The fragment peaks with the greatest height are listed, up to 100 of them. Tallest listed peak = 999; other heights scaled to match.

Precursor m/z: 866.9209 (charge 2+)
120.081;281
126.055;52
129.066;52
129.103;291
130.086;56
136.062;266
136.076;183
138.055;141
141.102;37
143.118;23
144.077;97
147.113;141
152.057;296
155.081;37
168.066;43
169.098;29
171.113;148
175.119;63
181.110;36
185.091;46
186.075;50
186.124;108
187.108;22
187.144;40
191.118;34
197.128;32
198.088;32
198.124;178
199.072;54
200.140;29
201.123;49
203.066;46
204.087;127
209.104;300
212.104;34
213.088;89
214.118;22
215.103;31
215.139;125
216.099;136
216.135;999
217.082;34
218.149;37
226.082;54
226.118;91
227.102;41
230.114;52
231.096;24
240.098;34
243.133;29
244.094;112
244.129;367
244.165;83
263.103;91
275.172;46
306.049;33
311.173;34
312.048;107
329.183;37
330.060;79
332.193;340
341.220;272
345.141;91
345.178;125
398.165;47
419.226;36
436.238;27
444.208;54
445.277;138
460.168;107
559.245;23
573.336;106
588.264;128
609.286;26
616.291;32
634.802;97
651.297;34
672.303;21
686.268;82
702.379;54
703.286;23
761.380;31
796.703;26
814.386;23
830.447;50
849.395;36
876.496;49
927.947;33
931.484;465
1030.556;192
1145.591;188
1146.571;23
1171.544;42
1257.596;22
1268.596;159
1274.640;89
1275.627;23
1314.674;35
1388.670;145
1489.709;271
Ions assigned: y1 +K at 147.113; y2 +A at 218.149; y3 +G at 275.172; y4 +G at 332.193; y5 +L at 445.277; y6 +Q at 573.336; y7 +E at 702.379; y8 +Q at 830.447; y9 +T at 931.484; y10 +V at 1030.556; y11 +D at 1145.591; y13 +NE at 1388.670; y14 +T at 1489.709; b2 +[Carbamidomethyl]-SV at 244.129; b3 +T at 345.178; b5 +NE at 588.264; b6 +D at 703.286; y1-H2O at 129.103; y1-NH3 at 130.086; y2-H2O at 200.140; y2-NH3 at 201.123; y12-NH3 at 1257.596; b2-H2O at 226.118; b6-NH3 at 686.268; a2 at 216.135; internal GA at 129.066; internal LG-CO at 143.118; internal LG at 171.113; internal DV-CO at 187.108; internal TN-H2O at 198.088; internal TQ-H2O at 212.104; internal DV at 215.103; internal TN at 216.099; internal NE-H2O at 226.082; internal TQ at 230.114; internal NE at 244.094; internal VTQ-H2O at 311.173; internal VTQ at 329.183; internal TNE at 345.141; internal VTNE at 444.208; internal TNED at 460.168
Sequence: [Carbamidomethyl]-SVTNEDVTQEQLGGAK
How sure: moderate, 70%
Close rivals: nothing close

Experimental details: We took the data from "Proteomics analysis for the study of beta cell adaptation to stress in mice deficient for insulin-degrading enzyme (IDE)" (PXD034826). Taxon: Mus musculus. Sample conditions: strain: NOD; material: pancreatic islets. Proteolysis: trypsin. Instrument used: timsTOF. Note that fragments of known charge are reported as if singly charged.